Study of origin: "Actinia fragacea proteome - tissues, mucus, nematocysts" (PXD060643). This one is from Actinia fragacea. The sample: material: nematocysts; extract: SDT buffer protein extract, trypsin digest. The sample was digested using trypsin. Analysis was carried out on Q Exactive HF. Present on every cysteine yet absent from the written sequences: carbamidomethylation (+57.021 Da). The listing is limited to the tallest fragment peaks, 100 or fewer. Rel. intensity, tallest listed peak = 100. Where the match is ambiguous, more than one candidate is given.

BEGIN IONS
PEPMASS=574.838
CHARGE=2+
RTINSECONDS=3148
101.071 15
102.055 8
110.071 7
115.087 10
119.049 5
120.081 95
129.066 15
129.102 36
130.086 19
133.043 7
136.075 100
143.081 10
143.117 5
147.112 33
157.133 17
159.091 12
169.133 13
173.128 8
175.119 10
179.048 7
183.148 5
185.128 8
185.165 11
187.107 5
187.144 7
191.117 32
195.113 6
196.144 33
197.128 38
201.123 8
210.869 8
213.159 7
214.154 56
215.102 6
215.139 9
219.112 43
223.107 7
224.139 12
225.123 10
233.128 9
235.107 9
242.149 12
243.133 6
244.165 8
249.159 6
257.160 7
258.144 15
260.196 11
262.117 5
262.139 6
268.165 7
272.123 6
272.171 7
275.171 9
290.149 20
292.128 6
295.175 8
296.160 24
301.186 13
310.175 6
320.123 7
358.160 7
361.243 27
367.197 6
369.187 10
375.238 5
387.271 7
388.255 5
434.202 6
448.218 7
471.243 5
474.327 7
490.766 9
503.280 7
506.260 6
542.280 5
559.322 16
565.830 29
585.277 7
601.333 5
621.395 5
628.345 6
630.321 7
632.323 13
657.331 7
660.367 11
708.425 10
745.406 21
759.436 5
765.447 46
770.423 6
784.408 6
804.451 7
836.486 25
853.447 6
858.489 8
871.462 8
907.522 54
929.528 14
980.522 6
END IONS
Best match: QIAAGSFITIK [high]
Elemental formula: C53H89N13O15; Calculated monoisotopic mass: 1147.6601 Da; Bonds covered: 9 of 10; From protein: Uncharacterized protein LOC116292758 (LOC116292758, A0A6P8HTF7); Protein positions: 2115-2125
Fragment assignments:
immonium F 120.081
a2 214.154
y9 907.522
y7 765.447
y1-H2O 129.102
y1 147.112
prec-H2O^2+ 565.830
y3 361.243
y8 836.486
b3-NH3 296.160
y1-NH3 130.086
a1 101.071
b2-H2O 224.139
b2 242.149
y2 260.196
y6 708.425
b2-NH3 225.123
b3-H2O 295.175
b9-H2O 871.462
b7-H2O 657.331
y4 474.327
b8-H2O 770.423
GSF internal 292.128
b4-NH3 367.197
y5 621.395